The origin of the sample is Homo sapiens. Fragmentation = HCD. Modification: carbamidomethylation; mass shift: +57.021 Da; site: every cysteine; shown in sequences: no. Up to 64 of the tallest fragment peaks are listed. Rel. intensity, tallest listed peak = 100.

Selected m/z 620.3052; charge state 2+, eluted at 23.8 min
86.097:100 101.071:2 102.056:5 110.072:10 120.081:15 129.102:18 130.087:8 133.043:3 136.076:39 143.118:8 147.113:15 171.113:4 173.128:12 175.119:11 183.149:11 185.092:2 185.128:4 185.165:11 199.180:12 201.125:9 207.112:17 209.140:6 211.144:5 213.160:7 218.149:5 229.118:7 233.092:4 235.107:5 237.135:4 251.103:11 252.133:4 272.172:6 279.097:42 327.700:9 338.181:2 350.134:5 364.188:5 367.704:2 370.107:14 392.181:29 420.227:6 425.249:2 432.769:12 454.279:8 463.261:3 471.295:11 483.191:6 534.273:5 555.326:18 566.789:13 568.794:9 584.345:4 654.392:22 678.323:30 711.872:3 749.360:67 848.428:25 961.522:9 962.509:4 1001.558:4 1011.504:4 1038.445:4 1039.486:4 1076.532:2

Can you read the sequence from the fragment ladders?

Since the precursor at m/z 620.3052 has charge 2+, its neutral mass is 1238.596 Da.

From the C-terminus, the y series, with water plus one proton (19.018) as its origin:
y1 147.113: +128.095 = K
y3 420.227: +273.114 = a gap (could be C(+57.02) + L/I, or S + W, in either order)
y4 534.273: +114.046 = N
y6 678.323: +144.050 = a gap (could be G + S, in either order)
y7 749.360: +71.037 = A
y8 848.428: +99.068 = V
y9 961.522: +113.094 = L/I
y10 1076.532: +115.010 = D
Subtract the last y ion from the whole peptide (MH+): 163.07 = Y

b ions: N-terminus first, starting mass one proton (1.007):
b2 279.097: +278.090 = a gap (could be D + Y, or F + M, or M + M(+15.99), in either order)
b3 392.181: +113.084 = L/I

These singly charged ions give only part of the sequence: YDLVA{144.050}N{273.114}K. L stands for leucine or isoleucine, which have the same mass.

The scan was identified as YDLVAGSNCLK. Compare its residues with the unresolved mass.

- GS: calculated 144.053, observed 144.050
- C[+57.0215]L: calculated 273.115, observed 273.114
Whole peptide: calculated 1238.597 Da, measured 1238.596.

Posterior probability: 0.99
Annotated peaks:
- 86.097: immonium L/I
- 749.360: y7+
- 279.097: b2+
- 136.076: immonium Y
- 678.323: y6+
- 392.181: b3+
- 848.428: y8+
- 129.102: y1-H2O+
- 147.113: y1+
- 185.165: int(LV-CO)
- 251.103: a2+
- 201.125: int(DL-CO)
- 961.522: y9+
- 130.087: y1-NH3+
- 143.118: int(VA-CO)
- 213.160: int(LV)
- 229.118: int(DL)
- 420.227: y3+
- 364.188: a3+
- 534.273: y4+
- 171.113: int(VA)
- 133.043: immonium C(cam)
- 1076.532: y10+